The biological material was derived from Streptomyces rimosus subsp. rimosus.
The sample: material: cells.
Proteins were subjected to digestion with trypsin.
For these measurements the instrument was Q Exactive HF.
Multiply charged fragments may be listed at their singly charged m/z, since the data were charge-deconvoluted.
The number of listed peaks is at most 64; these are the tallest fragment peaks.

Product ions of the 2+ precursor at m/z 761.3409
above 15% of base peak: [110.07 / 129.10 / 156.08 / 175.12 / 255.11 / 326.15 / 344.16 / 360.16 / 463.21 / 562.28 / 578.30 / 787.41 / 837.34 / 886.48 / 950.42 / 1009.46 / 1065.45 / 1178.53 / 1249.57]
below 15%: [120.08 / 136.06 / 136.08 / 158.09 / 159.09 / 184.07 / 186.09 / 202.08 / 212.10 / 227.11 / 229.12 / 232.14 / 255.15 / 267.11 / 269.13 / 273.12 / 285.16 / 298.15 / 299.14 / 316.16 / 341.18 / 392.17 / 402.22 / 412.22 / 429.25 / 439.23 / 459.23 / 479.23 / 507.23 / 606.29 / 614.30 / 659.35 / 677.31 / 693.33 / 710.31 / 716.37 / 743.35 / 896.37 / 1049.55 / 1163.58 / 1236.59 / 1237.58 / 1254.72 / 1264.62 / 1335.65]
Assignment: GGSAAIDLC(+57.02)DVAC(+57.02)GR - high
PTMs: carbamidomethylation on C9 and carbamidomethylation on C13; Formula: C59H100N20O23S2; Calculated monoisotopic mass: 1520.6712 Da; Precursor error: -2.6 ppm; Explained intensity: 51%; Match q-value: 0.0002; Protein's organism: Streptomyces rimosus; Neutral mass: 1520.667 Da; Order not fixed by the main ion series: G1-S3
Labelled peaks:
175.12,y1
232.14,y2
392.17,y3
463.21,y4
562.28,y5
677.31,y6
837.34,y7
950.42,y8
1065.45,y9
1178.53,y10
1249.57,y11
202.08,b3
273.12,b4
344.16,b5
158.09,y1-NH3
184.07,b3-H2O
255.11,b4-H2O
326.15,b5-H2O
439.23,b6-H2O
316.16,a5
229.12,int. ID